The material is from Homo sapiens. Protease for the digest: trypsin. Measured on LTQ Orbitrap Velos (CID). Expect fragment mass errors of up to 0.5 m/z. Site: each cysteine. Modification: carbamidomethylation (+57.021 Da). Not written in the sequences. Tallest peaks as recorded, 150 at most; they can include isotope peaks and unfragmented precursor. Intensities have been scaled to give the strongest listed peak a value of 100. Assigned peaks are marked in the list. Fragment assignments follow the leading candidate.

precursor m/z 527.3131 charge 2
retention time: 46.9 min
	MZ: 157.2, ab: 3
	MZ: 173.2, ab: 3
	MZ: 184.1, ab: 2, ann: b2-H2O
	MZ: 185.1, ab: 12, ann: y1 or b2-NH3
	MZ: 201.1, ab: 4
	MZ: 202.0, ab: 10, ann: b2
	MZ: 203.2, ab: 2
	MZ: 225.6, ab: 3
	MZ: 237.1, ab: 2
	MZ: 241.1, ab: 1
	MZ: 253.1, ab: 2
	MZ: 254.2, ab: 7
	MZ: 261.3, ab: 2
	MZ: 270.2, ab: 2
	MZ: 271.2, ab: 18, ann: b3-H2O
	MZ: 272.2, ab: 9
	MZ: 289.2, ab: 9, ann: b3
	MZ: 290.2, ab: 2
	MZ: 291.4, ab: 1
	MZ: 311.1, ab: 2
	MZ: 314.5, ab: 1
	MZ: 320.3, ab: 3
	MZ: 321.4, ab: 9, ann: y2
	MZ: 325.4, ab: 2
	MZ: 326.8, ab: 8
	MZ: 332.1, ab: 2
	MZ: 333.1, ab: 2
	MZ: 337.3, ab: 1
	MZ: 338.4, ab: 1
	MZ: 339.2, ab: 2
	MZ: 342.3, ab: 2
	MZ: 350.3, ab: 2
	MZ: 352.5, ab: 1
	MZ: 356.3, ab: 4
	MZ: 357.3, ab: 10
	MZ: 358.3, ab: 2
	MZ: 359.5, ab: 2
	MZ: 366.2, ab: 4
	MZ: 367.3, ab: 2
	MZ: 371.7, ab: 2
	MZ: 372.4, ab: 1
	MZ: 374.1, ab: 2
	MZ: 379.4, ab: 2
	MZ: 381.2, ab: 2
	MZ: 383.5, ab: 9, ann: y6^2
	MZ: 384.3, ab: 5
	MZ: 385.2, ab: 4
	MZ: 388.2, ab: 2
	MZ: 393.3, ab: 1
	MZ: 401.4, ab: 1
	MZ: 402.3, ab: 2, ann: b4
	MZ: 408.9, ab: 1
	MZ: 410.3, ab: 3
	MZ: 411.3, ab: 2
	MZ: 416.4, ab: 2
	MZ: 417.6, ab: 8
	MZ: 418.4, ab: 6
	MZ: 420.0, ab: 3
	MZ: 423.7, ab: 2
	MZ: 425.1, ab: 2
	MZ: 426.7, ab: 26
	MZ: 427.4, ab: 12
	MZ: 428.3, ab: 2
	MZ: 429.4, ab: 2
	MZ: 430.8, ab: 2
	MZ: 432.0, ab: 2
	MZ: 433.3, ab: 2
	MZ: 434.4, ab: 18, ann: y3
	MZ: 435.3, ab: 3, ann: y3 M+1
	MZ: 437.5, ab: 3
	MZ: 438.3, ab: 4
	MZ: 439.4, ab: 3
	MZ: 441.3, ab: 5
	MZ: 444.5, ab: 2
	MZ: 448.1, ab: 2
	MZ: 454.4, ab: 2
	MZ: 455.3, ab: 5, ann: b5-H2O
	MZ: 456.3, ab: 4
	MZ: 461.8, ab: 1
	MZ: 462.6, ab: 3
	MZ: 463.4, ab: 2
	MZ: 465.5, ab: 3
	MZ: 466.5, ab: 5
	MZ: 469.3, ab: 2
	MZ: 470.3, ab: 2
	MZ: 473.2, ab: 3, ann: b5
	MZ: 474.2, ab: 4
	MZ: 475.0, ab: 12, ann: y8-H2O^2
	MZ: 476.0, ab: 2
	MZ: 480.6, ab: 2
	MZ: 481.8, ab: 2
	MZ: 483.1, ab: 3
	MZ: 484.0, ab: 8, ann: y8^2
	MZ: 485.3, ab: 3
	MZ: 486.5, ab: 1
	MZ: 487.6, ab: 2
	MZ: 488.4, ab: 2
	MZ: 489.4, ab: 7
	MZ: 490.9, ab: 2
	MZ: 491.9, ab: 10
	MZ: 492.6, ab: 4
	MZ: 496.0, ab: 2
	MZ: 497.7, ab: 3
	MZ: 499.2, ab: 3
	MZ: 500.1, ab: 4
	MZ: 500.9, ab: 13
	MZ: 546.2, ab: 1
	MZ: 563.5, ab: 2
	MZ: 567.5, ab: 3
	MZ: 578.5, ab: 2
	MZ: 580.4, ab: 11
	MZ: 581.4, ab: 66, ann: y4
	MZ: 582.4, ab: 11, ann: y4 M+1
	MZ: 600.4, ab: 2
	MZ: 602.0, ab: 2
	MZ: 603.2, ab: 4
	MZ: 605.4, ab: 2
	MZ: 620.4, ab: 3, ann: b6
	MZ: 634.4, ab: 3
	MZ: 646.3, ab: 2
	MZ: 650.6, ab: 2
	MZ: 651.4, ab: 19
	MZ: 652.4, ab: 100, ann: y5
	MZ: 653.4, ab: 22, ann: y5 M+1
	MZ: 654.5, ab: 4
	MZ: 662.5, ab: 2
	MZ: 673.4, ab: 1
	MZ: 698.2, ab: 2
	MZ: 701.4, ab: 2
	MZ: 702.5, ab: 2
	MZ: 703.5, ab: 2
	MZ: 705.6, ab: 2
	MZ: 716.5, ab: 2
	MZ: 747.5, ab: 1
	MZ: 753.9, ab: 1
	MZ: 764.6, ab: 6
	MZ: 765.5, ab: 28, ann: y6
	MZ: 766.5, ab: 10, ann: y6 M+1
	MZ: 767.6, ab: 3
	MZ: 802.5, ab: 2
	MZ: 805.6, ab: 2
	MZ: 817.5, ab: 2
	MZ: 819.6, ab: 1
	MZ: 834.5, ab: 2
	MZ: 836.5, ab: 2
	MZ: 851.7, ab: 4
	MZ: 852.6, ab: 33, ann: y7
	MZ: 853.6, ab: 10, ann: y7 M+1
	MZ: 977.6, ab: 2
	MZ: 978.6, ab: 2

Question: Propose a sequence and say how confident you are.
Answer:
1. SNSLAFIK(+8.01)R(+10.01) | 99%